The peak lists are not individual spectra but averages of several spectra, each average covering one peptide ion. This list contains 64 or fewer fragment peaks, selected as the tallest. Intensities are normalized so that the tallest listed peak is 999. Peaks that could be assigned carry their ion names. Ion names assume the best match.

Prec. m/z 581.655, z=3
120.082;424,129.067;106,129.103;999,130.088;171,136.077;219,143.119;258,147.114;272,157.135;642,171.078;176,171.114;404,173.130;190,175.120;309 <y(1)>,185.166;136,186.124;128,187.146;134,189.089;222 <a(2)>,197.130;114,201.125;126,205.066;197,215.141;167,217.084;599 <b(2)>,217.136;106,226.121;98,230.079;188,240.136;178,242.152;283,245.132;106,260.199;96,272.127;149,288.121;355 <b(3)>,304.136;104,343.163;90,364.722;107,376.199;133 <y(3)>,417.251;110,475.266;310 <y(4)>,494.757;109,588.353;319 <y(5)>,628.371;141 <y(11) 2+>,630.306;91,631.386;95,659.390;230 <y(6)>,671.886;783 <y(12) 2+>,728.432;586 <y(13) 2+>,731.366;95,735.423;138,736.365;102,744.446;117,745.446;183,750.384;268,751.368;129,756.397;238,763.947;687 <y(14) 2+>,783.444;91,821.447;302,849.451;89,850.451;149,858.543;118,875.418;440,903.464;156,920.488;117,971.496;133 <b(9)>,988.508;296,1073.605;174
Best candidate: TDALSNRVNLAIVSNR
Probability: 0.99
Other possibilities: none
Modified residues: none
Chemical formula: C72H127N25O25
Order not fixed by the main ion series: T1-D2, N6-N9, S14-N15

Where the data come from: The biological material was derived from Escherichia coli. The spectra were recorded with HCD fragmentation.